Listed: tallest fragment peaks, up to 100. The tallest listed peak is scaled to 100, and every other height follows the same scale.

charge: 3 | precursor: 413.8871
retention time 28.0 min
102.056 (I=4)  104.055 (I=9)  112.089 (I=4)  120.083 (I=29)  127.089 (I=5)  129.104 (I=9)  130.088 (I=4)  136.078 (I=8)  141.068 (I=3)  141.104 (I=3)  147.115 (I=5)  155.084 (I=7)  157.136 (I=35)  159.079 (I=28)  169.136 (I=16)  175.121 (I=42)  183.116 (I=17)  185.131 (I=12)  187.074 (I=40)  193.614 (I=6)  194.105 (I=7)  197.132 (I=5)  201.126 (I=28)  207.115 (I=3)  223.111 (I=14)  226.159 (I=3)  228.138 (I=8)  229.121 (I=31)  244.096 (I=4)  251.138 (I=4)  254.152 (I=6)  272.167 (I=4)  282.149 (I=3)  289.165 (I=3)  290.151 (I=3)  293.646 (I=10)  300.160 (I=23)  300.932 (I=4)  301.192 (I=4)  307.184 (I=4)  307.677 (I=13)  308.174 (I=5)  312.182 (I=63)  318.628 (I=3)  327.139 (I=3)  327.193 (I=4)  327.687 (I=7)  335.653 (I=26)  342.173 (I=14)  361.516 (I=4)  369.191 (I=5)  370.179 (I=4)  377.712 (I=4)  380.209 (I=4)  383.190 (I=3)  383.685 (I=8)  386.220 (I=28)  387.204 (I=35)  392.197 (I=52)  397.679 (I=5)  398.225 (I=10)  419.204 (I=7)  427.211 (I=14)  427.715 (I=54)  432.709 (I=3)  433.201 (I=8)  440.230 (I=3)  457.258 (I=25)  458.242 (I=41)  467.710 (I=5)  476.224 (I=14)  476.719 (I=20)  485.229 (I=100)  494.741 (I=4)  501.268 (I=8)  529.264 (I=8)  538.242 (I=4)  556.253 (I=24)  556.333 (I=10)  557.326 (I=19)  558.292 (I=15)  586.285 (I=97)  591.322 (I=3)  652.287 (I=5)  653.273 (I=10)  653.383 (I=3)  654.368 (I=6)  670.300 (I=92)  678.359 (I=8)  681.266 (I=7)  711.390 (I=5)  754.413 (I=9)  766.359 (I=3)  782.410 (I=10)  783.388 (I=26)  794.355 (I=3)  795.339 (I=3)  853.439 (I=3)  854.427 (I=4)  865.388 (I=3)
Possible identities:
* RPGSMGPVAPN[+0.9840]R (95%)
PTMs: deamidation on N11; Calculated monoisotopic mass: 1238.6190 Da; Mass error: +16.5 ppm; Share of listed intensity explained: 32%; Backbone bonds with an ion: 8 of 11; Neutral mass: 1238.639 Da
Assigned peaks: y1 = 175.121, y2 = 290.151, y3 = 387.204, y3 2+ = 194.105, y4 = 458.242, y6 = 654.368, y6 2+ = 327.687, y7 = 711.390, b4 = 398.225, b5 = 529.264, b6 = 586.285, b6 2+ = 293.646, b7 2+ = 342.173, b8 = 782.410, b9 = 853.439, y3-H2O = 369.191, y3-NH3 = 370.179, y4-H2O = 440.230, y10-NH3 2+ = 485.229, b4-H2O = 380.209, b8-NH3 2+ = 383.190, a5 = 501.268, a6 = 558.292, a8 = 754.413, int(GPV) = 254.152, imm M = 104.055, imm R-NH3 = 112.089

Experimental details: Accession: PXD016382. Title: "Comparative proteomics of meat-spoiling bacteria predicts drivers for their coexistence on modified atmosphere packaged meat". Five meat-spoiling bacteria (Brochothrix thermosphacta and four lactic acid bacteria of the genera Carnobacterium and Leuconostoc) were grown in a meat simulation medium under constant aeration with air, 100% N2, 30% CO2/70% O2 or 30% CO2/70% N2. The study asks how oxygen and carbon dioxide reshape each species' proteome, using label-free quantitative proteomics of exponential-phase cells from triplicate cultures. Sample conditions: material: bacterial cells; medium: meat simulation medium; time: exponential growth phase. The protease used was trypsin. The spectra come from Q Exactive HF-X, and fragmentation was by HCD.